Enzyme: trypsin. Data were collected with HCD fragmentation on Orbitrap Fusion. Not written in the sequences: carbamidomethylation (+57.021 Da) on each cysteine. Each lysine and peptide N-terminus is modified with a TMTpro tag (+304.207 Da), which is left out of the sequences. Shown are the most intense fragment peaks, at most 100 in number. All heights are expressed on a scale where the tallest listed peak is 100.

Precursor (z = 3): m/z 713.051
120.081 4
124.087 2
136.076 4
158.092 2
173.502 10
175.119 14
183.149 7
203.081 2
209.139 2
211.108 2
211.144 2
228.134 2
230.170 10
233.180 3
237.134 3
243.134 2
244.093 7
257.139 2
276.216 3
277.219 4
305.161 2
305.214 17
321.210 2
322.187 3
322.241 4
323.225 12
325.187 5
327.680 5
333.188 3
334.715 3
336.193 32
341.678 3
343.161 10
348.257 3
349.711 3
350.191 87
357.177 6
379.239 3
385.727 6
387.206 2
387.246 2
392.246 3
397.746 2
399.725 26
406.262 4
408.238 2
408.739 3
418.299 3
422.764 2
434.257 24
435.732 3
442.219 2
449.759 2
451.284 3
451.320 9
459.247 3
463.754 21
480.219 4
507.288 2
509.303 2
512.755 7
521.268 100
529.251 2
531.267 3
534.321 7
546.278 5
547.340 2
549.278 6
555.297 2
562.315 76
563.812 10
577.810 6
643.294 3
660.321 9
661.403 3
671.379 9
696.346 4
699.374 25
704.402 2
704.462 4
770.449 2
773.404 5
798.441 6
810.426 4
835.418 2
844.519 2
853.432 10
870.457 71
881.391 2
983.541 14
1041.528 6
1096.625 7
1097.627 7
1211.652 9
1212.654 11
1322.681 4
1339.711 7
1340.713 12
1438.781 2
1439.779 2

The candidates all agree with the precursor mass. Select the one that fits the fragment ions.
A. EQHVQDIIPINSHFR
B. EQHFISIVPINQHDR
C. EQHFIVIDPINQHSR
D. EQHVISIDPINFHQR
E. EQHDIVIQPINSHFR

A, that is, EQHVQDIIPINSHFR.

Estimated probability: 99%
Annotation:
175.119,y1
322.187,y2
459.247,y3
546.278,y4
660.321,y5
773.404,y6
387.206,y6++
870.457,y7
435.732,y7++
983.541,y8
1096.625,y9
1211.652,y10
1339.711,y11
1438.781,y12
434.257,b1
562.315,b2
699.374,b3
350.191,b3++
798.441,b4
399.725,b4++
463.754,b5++
1041.528,b6
521.268,b6++
577.810,b7++
158.092,y1-NH3
305.161,y2-NH3
442.219,y3-NH3
529.251,y4-NH3
643.294,y5-NH3
853.432,y7-NH3
1322.681,y11-NH3
341.678,b3-NH3++
512.755,b6-NH3++
406.262,a1
534.321,a2
671.379,a3
770.449,a4
183.149,int(IP-CO)
209.139,int(HV-CO)
211.144,int(IP)
228.134,int(VQ)
237.134,int(HV)
244.093,int(QD)
325.187,int(PIN)
343.161,int(VQD)
357.177,int(QDI)
480.219,int(HVQD)
549.278,int(PINSH)
696.346,int(PINSHF)
120.081,immonium F
305.214,whole tag
1097.627,y9 iso1
1212.654,y10 iso1
1439.779,y12 iso1